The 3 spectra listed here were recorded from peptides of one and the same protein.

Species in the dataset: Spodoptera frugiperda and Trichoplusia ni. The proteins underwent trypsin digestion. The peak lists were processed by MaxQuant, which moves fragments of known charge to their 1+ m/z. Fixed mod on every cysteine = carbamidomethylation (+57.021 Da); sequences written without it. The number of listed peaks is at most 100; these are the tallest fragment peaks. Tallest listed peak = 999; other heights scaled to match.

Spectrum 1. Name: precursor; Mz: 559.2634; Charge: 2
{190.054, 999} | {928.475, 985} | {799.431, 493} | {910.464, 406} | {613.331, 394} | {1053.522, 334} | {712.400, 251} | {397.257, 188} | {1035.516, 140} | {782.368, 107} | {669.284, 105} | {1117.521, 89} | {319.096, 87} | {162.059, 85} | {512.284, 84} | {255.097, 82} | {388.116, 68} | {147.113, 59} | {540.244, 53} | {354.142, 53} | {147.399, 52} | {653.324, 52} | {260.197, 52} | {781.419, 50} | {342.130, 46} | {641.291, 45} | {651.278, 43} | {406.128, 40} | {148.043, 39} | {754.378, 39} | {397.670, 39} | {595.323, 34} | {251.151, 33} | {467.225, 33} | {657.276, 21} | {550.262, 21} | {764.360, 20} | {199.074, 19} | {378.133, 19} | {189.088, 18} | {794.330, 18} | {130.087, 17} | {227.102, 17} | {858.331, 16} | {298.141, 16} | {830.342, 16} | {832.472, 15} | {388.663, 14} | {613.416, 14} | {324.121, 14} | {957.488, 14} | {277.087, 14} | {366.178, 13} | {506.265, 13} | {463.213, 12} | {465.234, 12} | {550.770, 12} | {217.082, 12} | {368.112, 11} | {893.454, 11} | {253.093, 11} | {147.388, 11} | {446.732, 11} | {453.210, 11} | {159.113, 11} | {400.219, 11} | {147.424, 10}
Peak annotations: 147.113 is y1 +K | 260.197 is y2 +L | 397.257 is y3 +H | 512.284 is y4 +D | 613.331 is y5 +T | 712.400 is y6 +V | 799.431 is y7 +S | 400.219 is y7^2 | 928.475 is y8 +E | 190.054 is b1 +(ac)-M(ox) | 319.096 is b2 +E | 406.128 is b3 +S | 858.331 is b7 | 130.087 is y1-17 | 595.323 is y5-18 | 781.419 is y7-18 | 910.464 is y8-18 | 255.097 is b2-64 | 342.130 is b3-64 | 388.116 is b3-18 | 657.276 is b6-64 | 794.330 is b7-64 | 162.059 is a1 | 378.133 is a3 | 550.262 is precursor-18^2 | 1117.521 is precursor | 189.088 is internal ES-28 | 199.074 is internal ES-18 | 217.082 is internal ES | 251.151 is internal HL | 253.093 is internal DH | 354.142 is internal TDH | 366.178 is internal DHL | 453.210 is internal VTDH | 467.225 is internal TDHL
Best hit: (ac)-M(ox)ESVTDHLK [0.99]

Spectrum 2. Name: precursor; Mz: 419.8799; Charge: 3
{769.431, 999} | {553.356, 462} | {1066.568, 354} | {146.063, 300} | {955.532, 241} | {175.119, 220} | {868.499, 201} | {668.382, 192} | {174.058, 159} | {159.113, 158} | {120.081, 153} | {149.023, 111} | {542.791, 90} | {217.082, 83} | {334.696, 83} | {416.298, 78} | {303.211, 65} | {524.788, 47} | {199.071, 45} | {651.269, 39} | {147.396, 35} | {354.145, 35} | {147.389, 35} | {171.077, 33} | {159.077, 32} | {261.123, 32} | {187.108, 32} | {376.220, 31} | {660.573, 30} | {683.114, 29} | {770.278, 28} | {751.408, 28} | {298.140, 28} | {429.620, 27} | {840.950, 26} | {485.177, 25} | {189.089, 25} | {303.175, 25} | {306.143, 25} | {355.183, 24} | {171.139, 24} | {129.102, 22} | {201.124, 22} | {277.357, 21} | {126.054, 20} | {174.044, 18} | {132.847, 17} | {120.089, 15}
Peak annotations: 175.119 is y1 +R | 303.211 is y2 +K | 416.298 is y3 +L | 553.356 is y4 +H | 668.382 is y5 +D | 334.696 is y5^2 | 769.431 is y6 +T | 868.499 is y7 +V | 955.532 is y8 +S | 542.791 is y9^2 +E | 174.058 is b1 +(ac)-M | 1066.568 is y9-18 | 146.063 is a1 | 159.113 is internal SV-28 | 187.108 is internal SV | 189.089 is internal ES-28 | 199.071 is internal ES-18 | 201.124 is internal VT | 217.082 is internal ES
Best hit: (ac)-MESVTDHLKR [0.99]

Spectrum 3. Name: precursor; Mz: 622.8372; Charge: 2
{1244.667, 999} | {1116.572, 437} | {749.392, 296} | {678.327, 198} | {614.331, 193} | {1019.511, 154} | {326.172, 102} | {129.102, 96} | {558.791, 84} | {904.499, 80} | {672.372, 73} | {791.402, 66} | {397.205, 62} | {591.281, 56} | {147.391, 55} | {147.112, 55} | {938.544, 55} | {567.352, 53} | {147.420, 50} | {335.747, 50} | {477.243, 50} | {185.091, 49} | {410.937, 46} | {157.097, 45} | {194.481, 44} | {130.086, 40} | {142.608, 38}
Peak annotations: 147.112 is y1 +K | 477.243 is y4 +LGC | 591.281 is y5 +N | 678.327 is y6 +S | 791.402 is y7 +I | 904.499 is y8 +L | 1019.511 is y9 +D | 1116.572 is y10 +P | 558.791 is y10^2 | 567.352 is b5 | 938.544 is b9 | 129.102 is y1-18 | 130.086 is y1-17 | 614.331 is precursor-17^2 | 1244.667 is precursor | 326.172 is internal PDL
Best hit: KPDLISNLGCK [0.99]

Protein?
Uncharacterized protein LOC113498898 isoform X1 (LOC113498898, A0A7E5W2X2, Trichoplusia ni).

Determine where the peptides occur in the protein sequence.
MESVTDHLK (1-9), MESVTDHLKR (1-10), KPDLISNLGCK (152-162).

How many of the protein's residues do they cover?
Of 641 residues, they cover 21 (3%).